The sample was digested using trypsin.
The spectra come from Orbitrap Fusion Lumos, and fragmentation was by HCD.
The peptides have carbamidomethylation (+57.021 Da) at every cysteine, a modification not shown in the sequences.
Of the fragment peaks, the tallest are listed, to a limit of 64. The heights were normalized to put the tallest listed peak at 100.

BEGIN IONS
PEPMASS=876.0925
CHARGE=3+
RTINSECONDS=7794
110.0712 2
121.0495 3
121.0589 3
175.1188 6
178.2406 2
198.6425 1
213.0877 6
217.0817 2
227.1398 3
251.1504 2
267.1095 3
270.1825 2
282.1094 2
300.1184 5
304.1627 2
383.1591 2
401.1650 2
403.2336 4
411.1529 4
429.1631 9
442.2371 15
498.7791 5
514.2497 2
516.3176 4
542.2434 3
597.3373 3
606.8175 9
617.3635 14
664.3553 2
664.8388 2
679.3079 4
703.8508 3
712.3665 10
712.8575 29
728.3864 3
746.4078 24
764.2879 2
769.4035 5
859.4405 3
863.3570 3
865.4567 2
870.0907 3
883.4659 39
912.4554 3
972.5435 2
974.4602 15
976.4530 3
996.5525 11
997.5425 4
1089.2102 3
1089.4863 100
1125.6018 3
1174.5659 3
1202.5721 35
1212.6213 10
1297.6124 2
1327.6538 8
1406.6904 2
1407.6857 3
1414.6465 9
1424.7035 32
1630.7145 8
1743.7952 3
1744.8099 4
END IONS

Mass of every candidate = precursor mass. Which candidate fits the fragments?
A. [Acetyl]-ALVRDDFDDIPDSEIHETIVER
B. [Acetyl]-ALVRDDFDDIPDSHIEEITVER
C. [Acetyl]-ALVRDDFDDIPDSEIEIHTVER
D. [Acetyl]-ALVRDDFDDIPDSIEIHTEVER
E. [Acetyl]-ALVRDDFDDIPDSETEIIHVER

A, [Acetyl]-ALVRDDFDDIPDSEIHETIVER. b and y ions matched: 26 for A, 20 for B, 24 for C, 21 for D and 21 for E.

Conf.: secure
Peak assignments: 1089.4863 b9; 883.4659 y7; 1202.5721 b10; 1424.7035 y12; 712.8575 y12²⁺; 746.4078 y6; 442.2371 y7²⁺; 974.4602 b8; 617.3635 y5; 996.5525 y8; 712.3665 b6; 1212.6213 y10; 1414.6465 b12; 429.1631 internal PDSE; 606.8175 y10²⁺; 1327.6538 y11; 1630.7145 b14; 175.1188 y1; 213.0877 internal PD; 498.7791 y8²⁺; 300.1184 internal PDS; 769.4035 y13²⁺; 516.3176 y4; 403.2336 y3; 679.3079 internal PDSEIH; 227.1398 b2; 703.8508 y12-H2O²⁺; 870.0907 precursor-H2O³⁺; 859.4405 b7; 1125.6018 y9; 542.2434 internal PDSEI; 597.3373 b5; 1407.6857 y12-NH3; 267.1095 internal HE; 865.4567 y7-H2O; 110.0712 immonium H; 1406.6904 y12-H2O; 251.1504 internal IH; 282.1094 internal PDS-H2O; 217.0817 internal SE; 304.1627 y2